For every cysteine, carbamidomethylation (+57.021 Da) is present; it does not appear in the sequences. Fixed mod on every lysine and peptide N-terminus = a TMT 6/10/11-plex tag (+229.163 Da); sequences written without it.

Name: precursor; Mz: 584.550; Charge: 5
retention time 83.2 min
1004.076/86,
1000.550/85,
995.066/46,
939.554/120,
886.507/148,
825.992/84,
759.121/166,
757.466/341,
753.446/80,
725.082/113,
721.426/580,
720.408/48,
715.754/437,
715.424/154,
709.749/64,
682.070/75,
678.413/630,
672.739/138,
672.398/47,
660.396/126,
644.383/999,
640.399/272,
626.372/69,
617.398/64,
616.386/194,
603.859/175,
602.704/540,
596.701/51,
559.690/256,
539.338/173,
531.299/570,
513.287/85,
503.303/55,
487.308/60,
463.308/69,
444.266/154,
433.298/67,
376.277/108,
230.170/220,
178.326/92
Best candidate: VDSLLENLEKIEKEQSK [0.99]
Mods: only the fixed ones
Elemental formula: C118[13C]16H228N26[15N]4O40
Calculated mass: 2917.7147 Da
Share of listed intensity explained: 78%
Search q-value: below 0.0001
Precursor neutral mass: 2917.714 Da
Order taken from the database: V1-D2, E14-Q15
Identified fragments:
| m/z | ion |
|---|---|
| 644.383 | b4+ |
| 678.413 | y11+++ |
| 721.426 | y12+++ |
| 531.299 | b3+ |
| 602.704 | y9+++ |
| 757.466 | b5+ |
| 640.399 | y10+++ |
| 559.690 | y8+++ |
| 230.170 | intact tag |
| 616.386 | a4+ |
| 603.859 | y6++ |
| 539.338 | y5++ |
| 759.121 | y13+++ |
| 444.266 | b2+ |
| 886.507 | b6+ |
| 660.396 | y7++ |
| 376.277 | y1+ |
| 1000.550 | b7+ |
| 513.287 | b3-H2O+ |
| 463.308 | y2+ |
| 626.372 | b4-H2O+ |
| 487.308 | int EK |
| 503.303 | a3+ |
| 720.408 | y4+ |

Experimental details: The sample is from Homo sapiens. Digest: trypsin. The spectra come from Orbitrap Fusion Lumos, and fragmentation was by HCD.